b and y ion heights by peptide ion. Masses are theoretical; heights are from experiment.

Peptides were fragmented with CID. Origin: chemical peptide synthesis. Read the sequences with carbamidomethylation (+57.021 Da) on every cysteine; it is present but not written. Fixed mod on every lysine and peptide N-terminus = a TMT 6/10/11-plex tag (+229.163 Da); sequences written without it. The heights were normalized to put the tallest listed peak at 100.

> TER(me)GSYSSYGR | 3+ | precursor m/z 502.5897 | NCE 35
- peak 175.1190 3 (y1+)
- peak 232.1404 1 (y2+)
- peak 285.1375 1 (y5++)
- peak 315.6923 6 (b3++)
- peak 331.2179 2 (b1+)
- peak 344.2030 2 (b4++)
- peak 366.6692 1 (y6++)
- peak 387.7190 3 (b5++)
- peak 395.2037 4 (y3+)
- peak 410.1852 1 (y7++)
- peak 438.6960 2 (y8++)
- peak 460.2605 10 (b2+)
- peak 469.2507 4 (b6++)
- peak 482.2358 100 (y4+)
- peak 512.7667 4 (b7++)
- peak 523.7543 7 (y9++)
- peak 556.2827 18 (b8++)
- peak 569.2678 14 (y5+)
- peak 588.2756 2 (y10++)
- peak 630.3773 2 (b3+)
- peak 637.8144 14 (b9++)
- peak 666.3251 31 (b10++)
- peak 732.3311 6 (y6+)
- peak 819.3632 4 (y7+)
- peak 876.3846 6 (y8+)

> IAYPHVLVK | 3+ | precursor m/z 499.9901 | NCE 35
- peak 376.2757 14 (y1+)
- peak 406.2368 100 (b5++)
- peak 414.2914 1 (b2+)
- peak 455.7710 60 (b6++)
- peak 461.3078 2 (y6++)
- peak 475.3441 25 (y2+)
- peak 512.3130 13 (b7++)
- peak 561.8473 10 (b8++)
- peak 577.3547 16 (b3+)
- peak 578.3580 5 (y8++)
- peak 588.4282 50 (y3+)
- peak 674.4075 5 (b4+)
- peak 687.4966 19 (y4+)
- peak 811.4664 3 (b5+)

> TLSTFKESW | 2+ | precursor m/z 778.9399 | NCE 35
- peak 331.2179 16 (b1+)
- peak 444.3019 15 (b2+)
- peak 513.7765 2 (y6++)
- peak 531.3340 14 (b3+)
- peak 568.8576 33 (b6++)
- peak 632.3817 14 (b4+)
- peak 633.3789 100 (b7++)
- peak 676.8950 58 (b8++)
- peak 925.4981 16 (y5+)
- peak 1026.5458 17 (y6+)
- peak 1113.5778 36 (y7+)
- peak 1136.7080 2 (b6+)
- peak 1226.6619 24 (y8+)

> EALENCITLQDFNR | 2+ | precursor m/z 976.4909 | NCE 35
- peak 289.1619 2 (y2+)
- peak 359.2128 43 (b1+)
- peak 430.2499 45 (b2+)
- peak 436.2303 93 (y3+)
- peak 447.2274 1 (y7++)
- peak 543.3340 46 (b3+)
- peak 551.2573 21 (y4+)
- peak 672.3766 72 (b4+)
- peak 679.3158 27 (y5+)
- peak 786.4195 29 (b5+)
- peak 792.3999 27 (y6+)
- peak 893.4476 55 (y7+)
- peak 946.4501 42 (b6+)
- peak 1006.5316 21 (y8+)
- peak 1059.5342 46 (b7+)
- peak 1160.5819 34 (b8+)
- peak 1166.5623 25 (y9+)
- peak 1273.6660 24 (b9+)
- peak 1280.6052 70 (y10+)
- peak 1401.7245 31 (b10+)
- peak 1409.6478 47 (y11+)
- peak 1516.7515 100 (b11+)
- peak 1522.7318 29 (y12+)
- peak 1593.7689 52 (y13+)
- peak 1663.8199 4 (b12+)
- peak 1777.8628 15 (b13+)

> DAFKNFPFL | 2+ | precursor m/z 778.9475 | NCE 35
- peak 279.1703 2 (y2+)
- peak 345.1971 19 (b1+)
- peak 376.2231 14 (y3+)
- peak 416.2343 7 (b2+)
- peak 460.7839 8 (b4++)
- peak 497.7998 1 (y6++)
- peak 517.8054 36 (b5++)
- peak 523.2915 6 (y4+)
- peak 563.3027 11 (b3+)
- peak 571.3340 3 (y7++)
- peak 591.3396 100 (b6++)
- peak 606.8525 5 (y8++)
- peak 637.3344 3 (y5+)
- peak 639.8660 31 (b7++)
- peak 713.4002 69 (b8++)
- peak 920.5605 7 (b4+)
- peak 994.5923 8 (y6+)
- peak 1034.6035 14 (b5+)
- peak 1141.6608 8 (y7+)
- peak 1181.6719 27 (b6+)
- peak 1212.6979 19 (y8+)